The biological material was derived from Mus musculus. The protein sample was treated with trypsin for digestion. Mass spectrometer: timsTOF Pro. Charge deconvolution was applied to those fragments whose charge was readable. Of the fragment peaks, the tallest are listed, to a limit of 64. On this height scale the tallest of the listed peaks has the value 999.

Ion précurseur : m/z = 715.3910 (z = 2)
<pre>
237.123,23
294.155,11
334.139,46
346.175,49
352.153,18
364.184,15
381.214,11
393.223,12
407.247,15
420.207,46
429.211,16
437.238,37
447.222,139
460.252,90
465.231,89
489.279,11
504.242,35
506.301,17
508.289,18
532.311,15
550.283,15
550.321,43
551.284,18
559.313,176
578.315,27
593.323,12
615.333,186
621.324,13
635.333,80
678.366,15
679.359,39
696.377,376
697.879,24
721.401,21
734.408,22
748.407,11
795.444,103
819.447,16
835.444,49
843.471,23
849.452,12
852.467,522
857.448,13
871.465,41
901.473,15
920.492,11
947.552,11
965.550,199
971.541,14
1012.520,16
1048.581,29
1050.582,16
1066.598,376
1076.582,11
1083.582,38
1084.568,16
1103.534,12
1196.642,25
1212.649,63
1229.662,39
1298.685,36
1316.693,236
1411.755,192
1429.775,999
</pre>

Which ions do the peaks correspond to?
1429.775 prec | 852.467 y(8) | 696.377 y(6) | 1066.598 y(10) | 1316.693 y(12) | 965.550 y(9) | 615.333 y(11)++ | 559.313 y(5) | 447.222 b(4)-H2O | 795.444 y(7) | 460.252 y(4) | 465.231 b(4) | 635.333 b(6) | 1212.649 b(11) | 346.175 b(3)-H2O | 835.444 y(8)-NH3 | 550.321 a(5) | 871.465 b(8) | 679.359 y(6)-NH3 | 1229.662 y(11) | 437.238 a(4) | 1298.685 y(12)-H2O | 1048.581 y(10)-H2O | 578.315 b(5) | 843.471 a(8) | 734.408 b(7) | 1084.568 b(10) | 364.184 b(3) | 393.223 int(GVHV) | 294.155 int(GVH)

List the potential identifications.
1) LSYTLGVHVNQAK (prob. 99%)

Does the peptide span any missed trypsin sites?
Zero missed sites.

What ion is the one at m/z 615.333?
m/z 615.333 is identified as y(11)++, representing the last 11 residues (YTLGVHVNQAK), charge 2+.

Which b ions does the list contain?
b3, b4, b5, b6, b7, b8, b10 and b11.